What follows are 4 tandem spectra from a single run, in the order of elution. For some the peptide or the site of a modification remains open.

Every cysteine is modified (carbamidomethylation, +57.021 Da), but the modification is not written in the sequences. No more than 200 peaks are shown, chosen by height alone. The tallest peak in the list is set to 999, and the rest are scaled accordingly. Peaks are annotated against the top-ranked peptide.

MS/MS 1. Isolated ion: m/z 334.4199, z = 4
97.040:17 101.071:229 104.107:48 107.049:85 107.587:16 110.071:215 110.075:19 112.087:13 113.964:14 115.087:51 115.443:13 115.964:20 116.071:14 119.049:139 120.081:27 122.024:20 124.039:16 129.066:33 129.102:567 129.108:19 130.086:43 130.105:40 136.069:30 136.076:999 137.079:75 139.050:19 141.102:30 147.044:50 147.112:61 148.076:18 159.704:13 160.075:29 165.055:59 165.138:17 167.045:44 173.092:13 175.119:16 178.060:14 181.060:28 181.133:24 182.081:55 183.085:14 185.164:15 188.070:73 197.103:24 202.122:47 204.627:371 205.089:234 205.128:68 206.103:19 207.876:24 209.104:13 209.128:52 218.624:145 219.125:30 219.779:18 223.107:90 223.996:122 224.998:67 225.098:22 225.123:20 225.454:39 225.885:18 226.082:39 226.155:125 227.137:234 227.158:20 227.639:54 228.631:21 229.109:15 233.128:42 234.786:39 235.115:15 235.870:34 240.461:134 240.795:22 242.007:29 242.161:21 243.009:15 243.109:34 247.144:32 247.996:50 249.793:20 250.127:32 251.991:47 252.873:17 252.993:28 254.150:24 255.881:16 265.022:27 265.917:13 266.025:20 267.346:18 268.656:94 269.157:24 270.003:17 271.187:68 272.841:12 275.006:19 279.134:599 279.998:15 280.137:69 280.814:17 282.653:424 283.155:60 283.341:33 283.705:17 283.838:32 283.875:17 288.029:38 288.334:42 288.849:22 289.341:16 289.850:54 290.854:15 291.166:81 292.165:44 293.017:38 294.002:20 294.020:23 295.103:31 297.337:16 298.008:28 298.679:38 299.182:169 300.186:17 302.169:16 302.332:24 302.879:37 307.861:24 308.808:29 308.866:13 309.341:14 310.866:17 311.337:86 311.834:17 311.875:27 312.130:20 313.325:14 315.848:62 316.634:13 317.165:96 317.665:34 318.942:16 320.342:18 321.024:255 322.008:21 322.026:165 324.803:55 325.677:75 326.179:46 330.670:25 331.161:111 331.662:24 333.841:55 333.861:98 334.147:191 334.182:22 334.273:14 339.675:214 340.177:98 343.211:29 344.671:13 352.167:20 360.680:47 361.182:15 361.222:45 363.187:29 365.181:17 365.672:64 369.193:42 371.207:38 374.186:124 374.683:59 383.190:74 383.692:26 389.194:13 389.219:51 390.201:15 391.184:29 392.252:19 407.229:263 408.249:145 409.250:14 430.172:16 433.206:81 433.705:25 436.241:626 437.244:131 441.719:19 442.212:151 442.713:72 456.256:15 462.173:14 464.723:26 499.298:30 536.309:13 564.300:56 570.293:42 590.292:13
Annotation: y1 +Y 182.081 | y2 +P 279.134 | y3 +K 407.229 | y4 +Y 570.293 | b2 +R[Dimethyl]G 242.161 | b3 +G 299.182 | b4 +H 436.241 | b4++ 218.624 | b5 +Q 564.300 | b5++ 282.653 | b6++ +N 339.675 | b7++ +S 383.190 | b8++ +Y 464.723 | y3-H2O 389.219 | y3-NH3 390.201 | b6-H2O++ 330.670 | b6-NH3++ 331.161 | b7-H2O++ 374.186 | a3 271.187 | a4 408.249 | int(KP) 226.155 | int(QN) 243.109 | int(YK) 292.165 | immonium Q 101.071 | immonium H 110.071 | immonium Y 136.076 | immonium Y isotope 137.079 | y1 isotope 183.085 | b4++ isotope 219.125 | int(KP) isotope 227.158 | y2 isotope 280.137 | b5++ isotope 283.155 | b3 isotope 300.186 | b6-NH3++ isotope 331.662 | b6++ isotope 340.177 | b7++ isotope 383.692 | a4 isotope 409.250 | b4 isotope 437.244
Proposed peptides: {"R[Dimethyl]GGHQNSYKPY": "85%"}
Mass error: -1.7 ppm; Share of listed intensity explained: 43%; Source protein: Heterogeneous nuclear ribonucleoprotein D0 (Hnrnpd, Q60668); Position in protein: 345-355; Organism: Mus musculus

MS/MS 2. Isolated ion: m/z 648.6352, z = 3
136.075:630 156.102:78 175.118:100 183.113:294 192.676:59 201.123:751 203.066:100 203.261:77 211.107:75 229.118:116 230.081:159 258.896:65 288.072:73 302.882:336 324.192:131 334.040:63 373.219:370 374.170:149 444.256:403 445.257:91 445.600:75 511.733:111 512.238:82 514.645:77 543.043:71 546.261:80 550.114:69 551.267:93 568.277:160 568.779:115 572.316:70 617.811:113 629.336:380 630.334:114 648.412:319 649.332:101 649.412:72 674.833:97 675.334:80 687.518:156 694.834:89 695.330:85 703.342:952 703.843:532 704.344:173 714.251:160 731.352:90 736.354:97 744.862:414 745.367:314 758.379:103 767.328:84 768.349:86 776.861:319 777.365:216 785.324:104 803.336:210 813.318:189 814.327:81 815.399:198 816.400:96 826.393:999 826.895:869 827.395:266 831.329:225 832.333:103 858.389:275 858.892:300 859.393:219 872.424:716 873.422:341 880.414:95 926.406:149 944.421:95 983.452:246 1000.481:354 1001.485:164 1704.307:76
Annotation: no assignments
Proposed peptides: no reliable match

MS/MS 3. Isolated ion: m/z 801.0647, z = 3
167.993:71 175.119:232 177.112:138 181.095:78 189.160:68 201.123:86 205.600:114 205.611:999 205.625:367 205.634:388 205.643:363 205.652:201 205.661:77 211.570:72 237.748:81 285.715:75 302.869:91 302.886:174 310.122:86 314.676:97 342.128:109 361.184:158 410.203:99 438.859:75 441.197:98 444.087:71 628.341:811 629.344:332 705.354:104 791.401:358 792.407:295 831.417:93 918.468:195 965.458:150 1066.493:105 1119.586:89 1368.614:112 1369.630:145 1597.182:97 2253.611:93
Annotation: no assignments
Proposed peptides: no confident match

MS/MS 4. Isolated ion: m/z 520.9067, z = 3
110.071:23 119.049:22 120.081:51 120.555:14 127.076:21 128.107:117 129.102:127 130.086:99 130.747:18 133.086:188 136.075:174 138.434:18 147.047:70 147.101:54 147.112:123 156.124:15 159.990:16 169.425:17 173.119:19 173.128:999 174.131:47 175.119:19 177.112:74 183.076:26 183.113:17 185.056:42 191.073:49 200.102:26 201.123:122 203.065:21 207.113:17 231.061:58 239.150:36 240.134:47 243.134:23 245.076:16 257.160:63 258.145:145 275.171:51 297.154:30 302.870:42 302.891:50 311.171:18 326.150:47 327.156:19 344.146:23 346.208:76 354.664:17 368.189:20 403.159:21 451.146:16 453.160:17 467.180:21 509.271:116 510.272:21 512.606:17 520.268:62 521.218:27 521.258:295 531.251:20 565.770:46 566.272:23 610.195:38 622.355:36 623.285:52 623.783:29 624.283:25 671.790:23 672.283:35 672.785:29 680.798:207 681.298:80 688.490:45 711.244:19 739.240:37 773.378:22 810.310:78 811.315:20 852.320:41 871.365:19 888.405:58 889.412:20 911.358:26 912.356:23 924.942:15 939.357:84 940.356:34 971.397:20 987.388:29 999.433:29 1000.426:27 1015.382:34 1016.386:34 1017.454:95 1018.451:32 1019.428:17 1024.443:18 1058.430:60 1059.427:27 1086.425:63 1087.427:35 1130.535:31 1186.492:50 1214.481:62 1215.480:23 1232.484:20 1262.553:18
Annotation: y1 +K 147.112 | y2 +Q 275.171 | y3 +A 346.208 | y4 +Y 509.271 | y5 +L 622.355 | y6 +E[Cation:Na] 773.378 | y7 +D 888.405 | y8 +E 1017.454 | y9 +L 1130.535 | y9++ 565.770 | y10++ +D 623.285 | y11++ +D 680.798 | b2 +SI 201.123 | b8 939.357 | y1-H2O 129.102 | y1-NH3 130.086 | y2-H2O 257.160 | y2-NH3 258.145 | y8-H2O 999.433 | y11-H2O++ 671.790 | y11-NH3++ 672.283 | b2-H2O 183.113 | a2 173.128 | a8 911.358 | int(AQ) 200.102 | int(DD-CO) 203.065 | int(DD) 231.061 | int(LE) 243.134 | int(ED) 245.076 | int(IDD) 344.146 | immonium Y 136.075 | a2 isotope 174.131 | y4 isotope 510.272 | y9++ isotope 566.272 | y10++ isotope 623.783 | y10++ 2nd isotope 624.283 | y11-NH3++ isotope 672.785 | y11++ isotope 681.298 | y7 isotope 889.412 | a8 isotope 912.356 | b8 isotope 940.356 | y8 isotope 1018.451
Proposed peptides: {"SIDDLEDELYAQK, carrying a sodium ion in place of a proton (+21.982 Da) at an undetermined site": "90%"}
Source protein: Tropomyosin alpha-1 chain (Tpm1, P58771); Position in protein: 252-264; Organism: Mus musculus

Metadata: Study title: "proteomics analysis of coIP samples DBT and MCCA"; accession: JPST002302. The analysed material came from Mus musculus. The sample: treatment: IgG control pull-down. Digestion of the proteins employed trypsin. The spectra come from Q Exactive, and fragmentation was by HCD.